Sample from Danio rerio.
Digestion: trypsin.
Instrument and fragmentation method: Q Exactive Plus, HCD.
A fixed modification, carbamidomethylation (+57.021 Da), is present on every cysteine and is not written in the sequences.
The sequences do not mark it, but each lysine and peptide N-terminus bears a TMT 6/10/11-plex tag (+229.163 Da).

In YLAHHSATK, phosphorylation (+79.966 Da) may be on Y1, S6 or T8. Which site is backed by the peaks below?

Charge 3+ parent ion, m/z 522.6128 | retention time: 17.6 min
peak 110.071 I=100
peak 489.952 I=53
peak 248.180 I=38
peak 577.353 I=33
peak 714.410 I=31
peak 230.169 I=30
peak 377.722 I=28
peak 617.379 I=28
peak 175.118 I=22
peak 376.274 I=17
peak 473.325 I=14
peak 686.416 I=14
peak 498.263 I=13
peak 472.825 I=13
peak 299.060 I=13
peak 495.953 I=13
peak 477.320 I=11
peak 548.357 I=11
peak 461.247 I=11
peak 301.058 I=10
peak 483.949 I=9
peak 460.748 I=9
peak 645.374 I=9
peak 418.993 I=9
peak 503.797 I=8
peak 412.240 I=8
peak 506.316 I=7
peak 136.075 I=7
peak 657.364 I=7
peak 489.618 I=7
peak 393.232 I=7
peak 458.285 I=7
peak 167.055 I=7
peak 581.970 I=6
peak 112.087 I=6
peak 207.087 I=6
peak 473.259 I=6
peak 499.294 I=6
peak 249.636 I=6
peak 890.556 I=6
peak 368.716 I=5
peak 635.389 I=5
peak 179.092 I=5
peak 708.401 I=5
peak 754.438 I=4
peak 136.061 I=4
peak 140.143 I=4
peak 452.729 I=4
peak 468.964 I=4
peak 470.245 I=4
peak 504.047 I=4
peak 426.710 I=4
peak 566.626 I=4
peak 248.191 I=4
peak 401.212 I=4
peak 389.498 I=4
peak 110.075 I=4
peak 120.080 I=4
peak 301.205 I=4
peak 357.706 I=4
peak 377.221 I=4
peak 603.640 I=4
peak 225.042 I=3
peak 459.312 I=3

The peptide is YLAHHS(+79.97)ATK; the site is S6. A fit to y2 at 477.320 and y3 at 548.357 is obtained with S6 and not with T8. It is S6, and not Y1, that fits b2 at 506.316, b3 at 577.353 and b4 at 714.410.

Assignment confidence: 0.99
Peaks accounted for:
110.07: immonium H
489.95: precursor-H3PO4^3+
577.35: b3
714.41: b4
230.17: intact tag
377.72: y5-H3PO4^2+
617.38: y4-H3PO4
376.27: y1
686.42: a4
477.32: y2
548.36: y3
460.75: b6-H3PO4^2+
506.32: b2
136.08: immonium Y
393.23: b1
754.44: y5-H3PO4
426.71: y5^2+
357.71: b4^2+
459.31: y2-H2O